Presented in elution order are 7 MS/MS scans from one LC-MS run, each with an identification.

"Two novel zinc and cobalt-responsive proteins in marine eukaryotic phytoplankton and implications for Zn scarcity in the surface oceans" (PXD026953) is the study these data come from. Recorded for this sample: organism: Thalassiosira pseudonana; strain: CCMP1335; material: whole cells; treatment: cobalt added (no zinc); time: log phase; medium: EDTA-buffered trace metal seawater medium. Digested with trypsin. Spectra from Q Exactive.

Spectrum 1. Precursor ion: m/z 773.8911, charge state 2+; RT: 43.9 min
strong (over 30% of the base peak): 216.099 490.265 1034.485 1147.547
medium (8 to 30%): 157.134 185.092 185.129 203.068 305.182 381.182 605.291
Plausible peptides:
- LASQLDNTVDGQGTK - highly likely, 90%
Molecular formula: C63H107N19O26; Precursor error: +2.7 ppm; Matched intensity: 89%; Bond coverage: 6 of 14
Annotation: y(3) = 305.182, y(5) = 490.265, y(6) = 605.291, y(10) = 1034.485, y(11) = 1147.547, b(2) = 185.129, a(2) = 157.134, internal SQ = 216.099

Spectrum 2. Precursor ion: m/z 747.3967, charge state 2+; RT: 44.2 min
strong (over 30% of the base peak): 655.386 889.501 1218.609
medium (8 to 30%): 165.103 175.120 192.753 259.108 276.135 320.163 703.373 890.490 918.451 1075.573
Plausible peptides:
- VGYVGEPHPGVVQR - highly likely, 90%
Molecular formula: C67H104N20O19; Precursor error: +0.1 ppm; Matched intensity: 62%; Bond coverage: 5 of 13
Annotation: y(1) = 175.120, y(6) = 655.386, y(8) = 889.501, y(10) = 1075.573, b(3) = 320.163, b(9)-H2O = 918.451

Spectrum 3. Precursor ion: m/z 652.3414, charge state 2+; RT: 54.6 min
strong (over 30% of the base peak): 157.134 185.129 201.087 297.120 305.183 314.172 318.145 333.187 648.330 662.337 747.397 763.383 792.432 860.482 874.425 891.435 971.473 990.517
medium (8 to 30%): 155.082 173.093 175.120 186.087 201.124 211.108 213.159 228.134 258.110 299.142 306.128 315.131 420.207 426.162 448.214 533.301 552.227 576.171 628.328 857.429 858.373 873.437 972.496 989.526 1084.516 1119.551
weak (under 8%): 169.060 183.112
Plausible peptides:
- LAEVQTELDSAK - almost certain, 99%
Molecular formula: C55H94N14O22; Precursor error: +1.2 ppm; Matched intensity: 54%; Bond coverage: 8 of 11
Annotation: y(3) = 305.183, y(4) = 420.207, y(5) = 533.301, y(6) = 662.337, y(7) = 763.383, y(8) = 891.435, y(9) = 990.517, y(10) = 1119.551, b(2) = 185.129, b(3) = 314.172, y(2)-NH3 = 201.124, y(8)-H2O = 873.437, y(8)-NH3 = 874.425, y(9)-H2O = 972.496, a(2) = 157.134, internal AE-CO = 173.093, internal AE = 201.087, internal VQ = 228.134

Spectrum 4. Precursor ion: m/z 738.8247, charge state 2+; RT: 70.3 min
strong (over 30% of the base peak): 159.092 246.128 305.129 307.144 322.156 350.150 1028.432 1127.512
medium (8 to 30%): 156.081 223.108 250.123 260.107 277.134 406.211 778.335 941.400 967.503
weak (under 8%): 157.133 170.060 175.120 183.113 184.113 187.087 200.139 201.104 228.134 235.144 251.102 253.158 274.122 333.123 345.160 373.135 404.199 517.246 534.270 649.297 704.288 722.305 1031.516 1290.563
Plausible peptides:
- WYVSYEDQVC[+57.0215]K - almost certain, 99%
Molecular formula: C67H93N15O21S; Precursor error: -2.9 ppm; Matched intensity: 63%; Bond coverage: 9 of 10
Annotation: y(2) = 307.144, y(3) = 406.211, y(4) = 534.270, y(5) = 649.297, y(6) = 778.335, y(7) = 941.400, y(8) = 1028.432, y(9) = 1127.512, y(10) = 1290.563, b(2) = 350.150, y(4)-NH3 = 517.246, a(2) = 322.156, internal QV-CO = 200.139, internal SY-CO = 223.108, internal QV = 228.134, internal SY = 251.102, internal VC[+57.0215] = 260.107, internal EDQ = 373.135, immonium W = 159.092

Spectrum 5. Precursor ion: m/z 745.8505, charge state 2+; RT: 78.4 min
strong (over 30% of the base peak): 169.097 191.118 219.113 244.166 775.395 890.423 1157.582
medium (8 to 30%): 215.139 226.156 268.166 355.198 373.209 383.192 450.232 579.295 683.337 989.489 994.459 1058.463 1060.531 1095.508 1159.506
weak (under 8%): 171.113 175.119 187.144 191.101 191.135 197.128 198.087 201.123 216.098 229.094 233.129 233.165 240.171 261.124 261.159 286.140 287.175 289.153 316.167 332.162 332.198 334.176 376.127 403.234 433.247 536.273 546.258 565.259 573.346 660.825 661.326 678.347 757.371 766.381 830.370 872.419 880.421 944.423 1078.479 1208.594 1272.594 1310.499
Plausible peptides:
- AFLTNNM[+15.9949]FYEPK - almost certain, 99%
Molecular formula: C69H99N15O20S; Precursor error: -3.2 ppm; Matched intensity: 44%; Bond coverage: 9 of 11
Annotation: y(2) = 244.166, y(3) = 373.209, y(4) = 536.273, y(5) = 683.337, y(6) = 830.370, y(7) = 944.423, y(8) = 1058.463, y(9) = 1159.506, y(10) = 1272.594, b(2) = 219.113, b(3) = 332.198, b(4) = 433.247, b(6) = 661.326, y(2)-H2O = 226.156, y(3)-H2O = 355.198, y(6)-CH4SO = 766.381, y(7)-CH4SO = 880.421, y(8)-CH4SO = 994.459, y(9)-CH4SO = 1095.508, y(10)-CH4SO = 1208.594, a(2) = 191.118, internal NNM[+15.9949] = 376.127

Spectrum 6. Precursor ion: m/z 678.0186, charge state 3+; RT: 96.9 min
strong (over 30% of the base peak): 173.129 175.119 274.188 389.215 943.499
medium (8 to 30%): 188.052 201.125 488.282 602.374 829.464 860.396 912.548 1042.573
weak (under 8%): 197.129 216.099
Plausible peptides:
- SLTGGDAQFLVNNNLVDVR - highly likely, 90%
Molecular formula: C87H142N26O30; Precursor error: -2.2 ppm; Matched intensity: 85%; Bond coverage: 8 of 18
Annotation: y(1) = 175.119, y(2) = 274.188, y(3) = 389.215, y(4) = 488.282, y(7) = 829.464, y(8) = 943.499, y(9) = 1042.573, b(2) = 201.125, a(2) = 173.129, internal TGG = 216.099

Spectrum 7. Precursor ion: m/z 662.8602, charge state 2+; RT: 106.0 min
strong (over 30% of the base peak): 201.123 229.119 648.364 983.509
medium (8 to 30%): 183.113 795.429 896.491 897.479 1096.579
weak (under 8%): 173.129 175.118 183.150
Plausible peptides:
- DLLSTFSIATTR - almost certain, 99%
Molecular formula: C58H97N15O20; Precursor error: +1.8 ppm; Matched intensity: 90%; Bond coverage: 6 of 11
Annotation: y(1) = 175.118, y(6) = 648.364, y(7) = 795.429, y(8) = 896.491, y(9) = 983.509, y(10) = 1096.579, b(2) = 229.119, a(2) = 201.123